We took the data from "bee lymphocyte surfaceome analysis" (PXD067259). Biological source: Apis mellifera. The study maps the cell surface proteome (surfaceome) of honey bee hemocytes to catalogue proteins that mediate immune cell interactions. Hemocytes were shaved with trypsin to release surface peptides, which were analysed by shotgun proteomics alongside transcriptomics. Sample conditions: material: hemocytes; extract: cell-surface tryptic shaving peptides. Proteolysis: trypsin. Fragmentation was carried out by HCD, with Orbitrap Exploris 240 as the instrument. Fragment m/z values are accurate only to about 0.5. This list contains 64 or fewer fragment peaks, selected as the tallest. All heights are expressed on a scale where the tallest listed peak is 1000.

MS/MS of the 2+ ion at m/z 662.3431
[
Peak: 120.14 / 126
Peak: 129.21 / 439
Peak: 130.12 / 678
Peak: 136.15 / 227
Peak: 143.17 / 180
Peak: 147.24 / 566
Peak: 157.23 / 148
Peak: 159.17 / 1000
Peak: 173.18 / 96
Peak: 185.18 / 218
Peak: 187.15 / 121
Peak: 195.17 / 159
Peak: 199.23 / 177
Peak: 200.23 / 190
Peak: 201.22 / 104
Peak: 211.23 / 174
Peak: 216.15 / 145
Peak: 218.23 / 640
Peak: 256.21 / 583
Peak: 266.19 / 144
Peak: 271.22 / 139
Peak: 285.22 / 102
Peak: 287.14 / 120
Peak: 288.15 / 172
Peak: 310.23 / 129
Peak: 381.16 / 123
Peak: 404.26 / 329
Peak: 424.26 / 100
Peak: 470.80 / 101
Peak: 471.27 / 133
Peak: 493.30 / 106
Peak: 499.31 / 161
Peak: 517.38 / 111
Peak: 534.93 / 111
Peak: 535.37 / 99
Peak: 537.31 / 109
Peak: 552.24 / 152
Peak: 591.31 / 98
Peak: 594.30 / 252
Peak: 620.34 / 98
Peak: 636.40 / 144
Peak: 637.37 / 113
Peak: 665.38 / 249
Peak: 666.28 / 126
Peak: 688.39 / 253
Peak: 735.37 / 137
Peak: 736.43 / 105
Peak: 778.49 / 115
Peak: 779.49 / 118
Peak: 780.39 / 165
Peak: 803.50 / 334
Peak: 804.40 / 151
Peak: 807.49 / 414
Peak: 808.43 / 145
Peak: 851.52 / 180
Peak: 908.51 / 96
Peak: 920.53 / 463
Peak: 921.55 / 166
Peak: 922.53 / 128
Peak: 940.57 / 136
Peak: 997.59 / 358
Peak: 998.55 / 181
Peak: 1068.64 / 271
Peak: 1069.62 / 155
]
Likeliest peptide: AAIAGHDGNLWAK
Match probability: 0.99
PTMs: none
Monoisotopic mass: 1322.6731 Da
Error: -1.1 ppm
Explained intensity: 59%
What each peak is: y1-H2O (129.21) | b2 (143.17) | y1 (147.24) | immonium W (159.17) | y2-H2O (200.23) | y2 (218.23) | b3 (256.21) | y3 (404.26) | y8²⁺ (470.80) | y9²⁺ or y4-H2O (499.31) | y4 (517.38) | y10²⁺ (534.93) | b7 (636.40) | a8 (665.38) | y6 (688.39) | a9 (779.49) | y7 (803.50) | y7 13C (804.40) | b9 (807.49) | b9 13C (808.43) | b10 (920.53) | b10 13C (921.55) | y8 (940.57) | y9 (997.59) | y9 13C (998.55) | y10 (1068.64) | y10 13C (1069.62)